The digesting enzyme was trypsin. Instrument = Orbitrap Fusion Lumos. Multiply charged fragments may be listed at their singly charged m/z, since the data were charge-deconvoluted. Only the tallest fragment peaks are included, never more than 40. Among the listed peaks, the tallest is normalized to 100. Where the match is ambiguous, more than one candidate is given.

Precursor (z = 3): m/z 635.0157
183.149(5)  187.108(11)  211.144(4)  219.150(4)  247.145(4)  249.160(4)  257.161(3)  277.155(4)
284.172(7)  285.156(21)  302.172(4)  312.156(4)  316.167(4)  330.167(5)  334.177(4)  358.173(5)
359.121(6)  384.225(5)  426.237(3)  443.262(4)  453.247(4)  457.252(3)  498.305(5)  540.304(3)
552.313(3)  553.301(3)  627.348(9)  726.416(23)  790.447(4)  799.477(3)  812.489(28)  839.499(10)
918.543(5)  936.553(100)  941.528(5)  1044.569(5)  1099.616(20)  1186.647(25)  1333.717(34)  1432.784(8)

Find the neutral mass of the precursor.
The value is 1902.025 Da, the product of (m/z − 1.00728) and 3.

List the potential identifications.
1. SVNGLVFSYPIVETIHK - very high, 99%

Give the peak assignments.
936.553,y8
1333.717,y11
1186.647,y10
726.416,y6
285.156,int NGL
1099.616,y9
187.108,b2
839.499,y7
627.348,y5
1432.784,y12
284.172,y2
918.543,y8-H2O
183.149,int PI-CO
330.167,int VET
498.305,y4
384.225,int VNGL
358.173,b4
219.150,int VF-CO
334.177,int VFS
453.247,b5-H2O
312.156,int VET-H2O
211.144,int PI
316.167,int VFS-H2O
247.145,int VF
553.301,b6-NH3
540.304,int PIVET
552.313,b6-H2O

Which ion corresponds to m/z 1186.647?
For m/z 1186.647, the assignment is y10: the last 10 residues (SYPIVETIHK), charge 1+.

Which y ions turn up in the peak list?
y2, y4, y5, y6, y7, y8, y9, y10, y11 and y12.

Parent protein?
Phosphoribosylaminoimidazole carboxylase (ADE2, P21264), residues 199 to 215.

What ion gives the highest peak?
m/z 936.553 is identified as y8, representing the last 8 residues (PIVETIHK), charge 1+.